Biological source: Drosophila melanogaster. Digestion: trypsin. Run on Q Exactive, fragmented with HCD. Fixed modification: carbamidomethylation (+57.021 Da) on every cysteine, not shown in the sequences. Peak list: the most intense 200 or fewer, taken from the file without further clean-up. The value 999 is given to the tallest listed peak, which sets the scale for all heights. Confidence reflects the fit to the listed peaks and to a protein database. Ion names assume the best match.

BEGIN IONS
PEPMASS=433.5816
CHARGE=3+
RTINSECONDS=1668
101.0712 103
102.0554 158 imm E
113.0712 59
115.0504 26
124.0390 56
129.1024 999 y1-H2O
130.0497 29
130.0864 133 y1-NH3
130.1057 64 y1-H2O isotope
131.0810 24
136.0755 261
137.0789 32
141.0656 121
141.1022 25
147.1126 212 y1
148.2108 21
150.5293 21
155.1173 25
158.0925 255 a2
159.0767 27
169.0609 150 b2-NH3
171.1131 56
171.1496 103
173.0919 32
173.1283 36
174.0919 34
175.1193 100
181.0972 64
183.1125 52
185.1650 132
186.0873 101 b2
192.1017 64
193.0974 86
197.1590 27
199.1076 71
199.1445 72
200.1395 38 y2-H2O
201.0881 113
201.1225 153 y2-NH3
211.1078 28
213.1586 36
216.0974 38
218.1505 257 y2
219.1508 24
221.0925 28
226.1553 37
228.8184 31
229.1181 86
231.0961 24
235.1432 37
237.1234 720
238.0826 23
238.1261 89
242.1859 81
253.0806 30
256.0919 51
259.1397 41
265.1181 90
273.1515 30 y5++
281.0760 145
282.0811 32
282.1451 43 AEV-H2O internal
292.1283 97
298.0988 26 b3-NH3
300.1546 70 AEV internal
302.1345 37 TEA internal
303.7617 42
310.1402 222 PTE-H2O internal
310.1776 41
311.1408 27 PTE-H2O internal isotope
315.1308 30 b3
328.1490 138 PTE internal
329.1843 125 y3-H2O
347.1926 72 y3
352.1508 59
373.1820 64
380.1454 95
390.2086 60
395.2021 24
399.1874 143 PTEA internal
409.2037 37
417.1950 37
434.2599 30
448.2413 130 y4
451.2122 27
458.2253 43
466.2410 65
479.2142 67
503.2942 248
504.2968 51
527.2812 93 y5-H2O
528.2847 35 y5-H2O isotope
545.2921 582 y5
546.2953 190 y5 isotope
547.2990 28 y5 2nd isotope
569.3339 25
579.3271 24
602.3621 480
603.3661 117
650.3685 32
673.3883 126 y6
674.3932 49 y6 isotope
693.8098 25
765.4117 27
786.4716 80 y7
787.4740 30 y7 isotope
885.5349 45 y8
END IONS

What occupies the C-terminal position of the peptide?
K, that is, lysine.

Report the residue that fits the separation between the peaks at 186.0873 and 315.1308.
Between the peaks lies a gap of 129.0435, matching glutamate (E), for which the residue mass is 129.0426.

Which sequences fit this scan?
NAEVVLKPTEAK
Probability: 99%

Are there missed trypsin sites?
None.

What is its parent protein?
Tripeptidyl-peptidase 2 (TppII, Q9V6K1), residues 906 to 917.

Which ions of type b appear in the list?
b2 and b3.

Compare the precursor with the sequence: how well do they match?
The theoretical m/z is 433.5820, which gives an error of -0.9 ppm.